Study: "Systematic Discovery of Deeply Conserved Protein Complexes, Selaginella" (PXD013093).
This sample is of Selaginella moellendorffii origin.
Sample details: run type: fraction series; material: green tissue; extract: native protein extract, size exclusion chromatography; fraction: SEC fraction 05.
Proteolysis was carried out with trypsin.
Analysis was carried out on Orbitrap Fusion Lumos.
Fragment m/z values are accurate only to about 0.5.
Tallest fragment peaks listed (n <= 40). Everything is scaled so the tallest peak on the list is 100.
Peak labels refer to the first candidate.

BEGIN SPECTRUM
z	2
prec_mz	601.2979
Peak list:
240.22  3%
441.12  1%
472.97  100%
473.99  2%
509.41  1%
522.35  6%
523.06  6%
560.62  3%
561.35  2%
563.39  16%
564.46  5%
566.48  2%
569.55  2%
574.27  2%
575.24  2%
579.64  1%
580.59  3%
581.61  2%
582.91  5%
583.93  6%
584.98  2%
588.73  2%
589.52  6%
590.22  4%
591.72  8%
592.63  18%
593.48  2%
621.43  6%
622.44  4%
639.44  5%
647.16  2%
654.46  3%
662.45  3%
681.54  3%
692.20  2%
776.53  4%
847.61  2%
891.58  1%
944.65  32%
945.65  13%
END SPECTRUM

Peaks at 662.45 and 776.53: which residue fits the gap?
The gap is 114.08, which matches asparagine (N), residue mass 114.04.

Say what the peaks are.
240.22 -> b3-H2O; 472.97 -> y9^2; 563.39 -> y5; 564.46 -> y5 M+1; 592.63 -> precursor-H2O^2; 621.43 -> b7-H2O; 639.44 -> b7; 662.45 -> y6; 776.53 -> y7; 944.65 -> y9; 945.65 -> y9 M+1

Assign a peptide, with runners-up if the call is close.
ASVPANVPDM[+15.9949]GK
Match probability: 99%